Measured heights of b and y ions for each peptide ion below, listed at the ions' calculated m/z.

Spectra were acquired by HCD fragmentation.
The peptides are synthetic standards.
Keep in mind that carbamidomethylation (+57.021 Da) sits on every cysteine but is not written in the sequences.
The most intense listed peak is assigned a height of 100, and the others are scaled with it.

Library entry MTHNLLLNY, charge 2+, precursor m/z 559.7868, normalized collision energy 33
182.081,86 <y_1>
296.124,34 <y_2>
370.154,17 <b_3>
409.208,8 <y_3>
484.197,36 <b_4>
597.281,100 <b_5>
710.365,97 <b_6>
823.449,31 <b_7>
937.492,9 <b_8>

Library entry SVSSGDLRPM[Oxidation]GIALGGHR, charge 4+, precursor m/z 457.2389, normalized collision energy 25
175.119,4 <y_1>
187.108,32 <b_2>
213.614,3 <y_4^2+>
270.156,8 <y_5^2+>
274.140,3 <b_3>
305.675,6 <y_6^2+>
369.199,5 <y_3>
426.221,39 <y_4>
431.912,2 <y_12^3+>
470.254,2 <y_13^3+>
489.261,6 <y_14^3+>
512.771,10 <y_10^2+>
518.272,11 <y_15^3+>
539.305,20 <y_5>
547.283,32 <y_16^3+>
551.279,10 <b_17^3+>
590.822,9 <y_11^2+>
610.342,29 <y_6>
647.364,35 <y_12^2+>
704.878,14 <y_13^2+>
733.388,100 <y_14^2+>
776.904,19 <y_15^2+>
780.448,3 <y_8>
927.483,2 <y_9>

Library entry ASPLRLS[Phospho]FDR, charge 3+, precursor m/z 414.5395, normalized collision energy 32
159.076,63 <b_2>
175.119,100 <y_1>
290.146,10 <y_2>
437.214,35 <y_3>
542.271,31 <y_8^2+>
604.213,4 <y_4>

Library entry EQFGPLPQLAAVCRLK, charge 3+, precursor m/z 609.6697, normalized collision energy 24
147.113,1 <y_1>
258.108,19 <b_2>
405.177,3 <b_3>
576.329,1 <y_4>
578.337,55 <y_10^2+>
634.879,4 <y_11^2+>
675.397,2 <y_5>
683.405,79 <y_12^2+>
711.916,100 <y_13^2+>
746.434,2 <y_6>
785.450,91 <y_14^2+>
817.471,2 <y_7>
1155.667,3 <y_10>

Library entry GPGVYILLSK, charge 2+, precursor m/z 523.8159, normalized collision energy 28
147.113,6 <y_1>
155.081,39 <b_2>
212.103,36 <b_3>
234.145,25 <y_2>
311.171,42 <b_4>
347.229,18 <y_3>
368.734,1 <y_6^2+>
460.313,18 <y_4>
474.235,7 <b_5>
495.305,45 <y_9^2+>
573.397,20 <y_5>
587.319,4 <b_6>
700.403,4 <b_7>
736.460,100 <y_6>
813.487,2 <b_8>
835.529,9 <y_7>
892.550,46 <y_8>

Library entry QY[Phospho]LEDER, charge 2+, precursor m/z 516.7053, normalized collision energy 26
175.119,16 <y_1>
304.162,100 <y_2>
372.096,10 <b_2>
419.188,53 <y_3>
485.180,3 <b_3>
548.231,46 <y_4>
614.222,2 <b_4>
661.315,43 <y_5>
729.249,11 <b_5>
904.345,9 <y_6>

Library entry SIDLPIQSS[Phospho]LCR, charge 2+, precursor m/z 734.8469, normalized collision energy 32
175.119,7 <y_1>
201.123,38 <b_2>
316.150,100 <b_3>
335.150,5 <y_2>
429.234,3 <b_4>
448.234,6 <y_3>
520.733,20 <y_8^2+>
526.287,3 <b_5>
577.275,4 <y_9^2+>
615.232,2 <y_4>
1040.459,43 <y_8>
1153.544,4 <y_9>
1268.570,7 <y_10>